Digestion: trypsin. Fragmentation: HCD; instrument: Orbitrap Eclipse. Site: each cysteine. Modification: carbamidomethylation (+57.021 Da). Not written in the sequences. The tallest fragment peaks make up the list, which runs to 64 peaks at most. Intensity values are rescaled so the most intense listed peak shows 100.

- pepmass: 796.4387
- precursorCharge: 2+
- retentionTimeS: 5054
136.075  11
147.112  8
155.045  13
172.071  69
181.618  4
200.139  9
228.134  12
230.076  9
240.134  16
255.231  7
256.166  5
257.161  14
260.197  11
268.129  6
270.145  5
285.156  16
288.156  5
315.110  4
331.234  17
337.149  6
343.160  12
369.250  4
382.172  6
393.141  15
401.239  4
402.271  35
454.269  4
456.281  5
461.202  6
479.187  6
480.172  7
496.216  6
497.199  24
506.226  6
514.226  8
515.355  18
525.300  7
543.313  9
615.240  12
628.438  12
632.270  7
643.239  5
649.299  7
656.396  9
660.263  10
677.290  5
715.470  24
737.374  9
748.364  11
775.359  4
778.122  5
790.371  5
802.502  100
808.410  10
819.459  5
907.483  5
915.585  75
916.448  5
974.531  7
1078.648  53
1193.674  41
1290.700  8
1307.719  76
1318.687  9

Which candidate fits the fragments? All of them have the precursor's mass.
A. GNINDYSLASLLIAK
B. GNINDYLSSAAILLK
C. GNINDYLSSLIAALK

C

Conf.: very strong
Ion assignments:
147.11 → y1 +K
260.20 → y2 +L
331.23 → y3 +A
402.27 → y4 +A
515.36 → y5 +I
628.44 → y6 +L
715.47 → y7 +S
802.50 → y8 +S
915.59 → y9 +L
1078.65 → y10 +Y
1193.67 → y11 +D
1307.72 → y12 +N
172.07 → b2 +GN
285.16 → b3 +I
514.23 → b5 +ND
677.29 → b6 +Y
790.37 → b7 +L
1290.70 → y12-NH3
155.05 → b2-NH3
268.13 → b3-NH3
382.17 → b4-NH3
496.22 → b5-H2O
497.20 → b5-NH3
660.26 → b6-NH3
257.16 → a3
200.14 → int. NI-CO
228.13 → int. NI
230.08 → int. ND
256.17 → int. IAA
270.15 → int. LSS-H2O
288.16 → int. LSS
343.16 → int. IND
369.25 → int. LIAA
393.14 → int. NDY
401.24 → int. LSSL
506.23 → int. INDY
136.08 → imm(Y)